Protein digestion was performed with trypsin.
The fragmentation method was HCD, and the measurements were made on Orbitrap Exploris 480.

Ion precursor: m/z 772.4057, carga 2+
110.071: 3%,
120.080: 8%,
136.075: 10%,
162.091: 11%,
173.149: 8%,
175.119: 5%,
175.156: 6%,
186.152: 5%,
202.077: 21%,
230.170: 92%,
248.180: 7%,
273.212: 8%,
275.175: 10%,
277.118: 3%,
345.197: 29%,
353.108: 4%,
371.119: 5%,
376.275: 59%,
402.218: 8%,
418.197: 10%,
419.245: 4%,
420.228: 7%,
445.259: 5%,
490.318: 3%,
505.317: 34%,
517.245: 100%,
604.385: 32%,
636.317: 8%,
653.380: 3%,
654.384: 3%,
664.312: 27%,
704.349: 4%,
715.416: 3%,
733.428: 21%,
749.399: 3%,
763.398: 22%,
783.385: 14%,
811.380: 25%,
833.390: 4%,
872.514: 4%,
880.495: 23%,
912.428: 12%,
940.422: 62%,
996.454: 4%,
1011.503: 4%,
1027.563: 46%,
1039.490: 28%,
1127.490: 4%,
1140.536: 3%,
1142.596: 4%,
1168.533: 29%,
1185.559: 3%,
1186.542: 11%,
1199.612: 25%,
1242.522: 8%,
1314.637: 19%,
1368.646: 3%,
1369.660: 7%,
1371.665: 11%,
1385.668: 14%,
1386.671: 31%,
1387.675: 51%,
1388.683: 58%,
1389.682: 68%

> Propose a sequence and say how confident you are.
[+229.1629]-N[+0.9840]GDFFEVEK[+229.1629]
Match confidence: 99%
Next best: -

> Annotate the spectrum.
b3 at 517.245, whole tag at 230.170, b6 at 940.422, y1 at 376.275, y6 at 1027.563, y2 at 505.317, y3 at 604.385, b8 at 1168.533, b1 at 345.197, b7 at 1039.490, b4 at 664.312, b5 at 811.380, y8 at 1199.612, y5 at 880.495, prec-18^2 at 763.398, y4 at 733.428, a5 at 783.385, a6 at 912.428, imm. F at 120.080, a4 at 636.317, b2 at 402.218, y7 at 1142.596, a7 at 1011.503, y4-18 at 715.416, a8 at 1140.536, internal-FE at 277.118

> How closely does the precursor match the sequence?
The m/z calculates to 772.4059, so the error is -0.2 ppm.